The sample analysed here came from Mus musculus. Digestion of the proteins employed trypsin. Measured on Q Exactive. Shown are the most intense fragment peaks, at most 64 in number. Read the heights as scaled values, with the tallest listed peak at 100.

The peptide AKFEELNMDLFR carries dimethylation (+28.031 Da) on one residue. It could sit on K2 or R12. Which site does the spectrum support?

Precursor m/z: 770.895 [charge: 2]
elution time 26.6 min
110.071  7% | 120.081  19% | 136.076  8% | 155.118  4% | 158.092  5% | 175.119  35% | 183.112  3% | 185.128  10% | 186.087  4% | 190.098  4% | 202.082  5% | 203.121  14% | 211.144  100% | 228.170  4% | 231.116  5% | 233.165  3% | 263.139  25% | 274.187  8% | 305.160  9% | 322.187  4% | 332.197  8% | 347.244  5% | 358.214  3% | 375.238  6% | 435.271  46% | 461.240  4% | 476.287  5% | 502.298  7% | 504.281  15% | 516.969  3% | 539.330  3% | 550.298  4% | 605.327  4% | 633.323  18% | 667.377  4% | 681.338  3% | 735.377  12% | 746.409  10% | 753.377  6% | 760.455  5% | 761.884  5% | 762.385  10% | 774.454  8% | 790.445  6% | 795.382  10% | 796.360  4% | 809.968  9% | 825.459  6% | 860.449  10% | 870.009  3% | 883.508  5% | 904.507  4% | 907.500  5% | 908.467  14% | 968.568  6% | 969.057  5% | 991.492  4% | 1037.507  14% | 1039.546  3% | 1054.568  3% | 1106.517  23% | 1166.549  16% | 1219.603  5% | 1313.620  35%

The site turns out to be K2: AK(me2)FEELNMDLFR. The ions y1 at 175.119, y3 at 435.271 and y10 at 1313.620 fit K2 and not R12.

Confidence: fairly confident, 90%
Explained peaks: {"175.119": "y1", "322.187": "y2", "435.271": "y3", "550.298": "y4", "681.338": "y5", "795.382": "y6", "908.467": "y7", "1037.507": "y8", "1166.549": "y9", "1313.620": "y10", "735.377": "y11^2", "228.170": "b2", "375.238": "b3", "504.281": "b4", "633.323": "b5", "746.409": "b6", "860.449": "b7", "991.492": "b8", "1106.517": "b9", "1219.603": "b10", "158.092": "y1-NH3", "305.160": "y2-NH3", "211.144": "b2-NH3", "358.214": "b3-NH3", "347.244": "a3", "476.287": "a4", "605.327": "a5", "761.884": "parent-H2O^2", "762.385": "parent-NH3^2", "120.081": "Imm-F"}